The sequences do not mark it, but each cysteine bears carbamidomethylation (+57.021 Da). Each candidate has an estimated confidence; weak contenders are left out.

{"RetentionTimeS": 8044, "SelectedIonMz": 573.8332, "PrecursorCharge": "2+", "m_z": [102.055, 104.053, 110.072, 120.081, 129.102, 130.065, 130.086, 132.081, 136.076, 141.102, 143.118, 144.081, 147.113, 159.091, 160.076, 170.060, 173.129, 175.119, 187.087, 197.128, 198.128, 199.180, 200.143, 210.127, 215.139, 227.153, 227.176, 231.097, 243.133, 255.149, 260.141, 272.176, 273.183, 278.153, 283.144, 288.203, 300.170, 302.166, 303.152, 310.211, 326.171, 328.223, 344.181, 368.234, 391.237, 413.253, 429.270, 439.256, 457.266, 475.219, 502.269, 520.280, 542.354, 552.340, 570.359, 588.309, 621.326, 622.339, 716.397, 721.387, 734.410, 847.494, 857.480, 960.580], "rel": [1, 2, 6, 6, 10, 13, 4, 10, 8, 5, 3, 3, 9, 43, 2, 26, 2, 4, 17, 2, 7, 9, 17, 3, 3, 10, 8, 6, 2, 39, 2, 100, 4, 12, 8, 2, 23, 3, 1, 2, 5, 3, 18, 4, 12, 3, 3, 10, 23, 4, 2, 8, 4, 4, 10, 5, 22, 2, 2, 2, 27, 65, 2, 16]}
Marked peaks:
y1 +K	147.113
y2 +M	278.153
y3 +L	391.237
y4 +E	520.280
y5 +T	621.326
y6 +I	734.410
y7 +I	847.494
y8 +I	960.580
b2 +WI	300.170
b3 +I	413.253
y1-H2O	129.102
y1-NH3	130.086
y2-H2O	260.141
y4-H2O	502.269
y5-H2O++	302.166
y6-H2O	716.397
a2	272.176
int. IT-H2O	197.128
int. II-CO	199.180
int. IT	215.139
int. II	227.176
int. TE	231.097
int. EL	243.133
int. IIT-H2O	310.211
int. ITE-H2O	326.171
int. IIT	328.223
int. ITE	344.181
int. IITE	457.266
int. TELM	475.219
Imm-E	102.055
Imm-M	104.053
Imm-W	159.091
Proposed sequence: WIIITELMK
Confidence: secure, 99%
Other candidates: none
Modified residues: none
Molecular formula: C55H91N11O13S
Error: -0.0 ppm
Intensity explained: 65%
Bond coverage: 8 of 8
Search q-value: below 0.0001
Neutral mass: 1145.652 Da
Residues whose order the peaks leave open: none

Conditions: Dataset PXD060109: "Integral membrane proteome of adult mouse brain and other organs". The sample comes from Mus musculus. Experimental condition: genotype: wild type; material: bladder; extract: integral membrane fraction (carbonate-extracted); time: adult. Digestion was done with trypsin.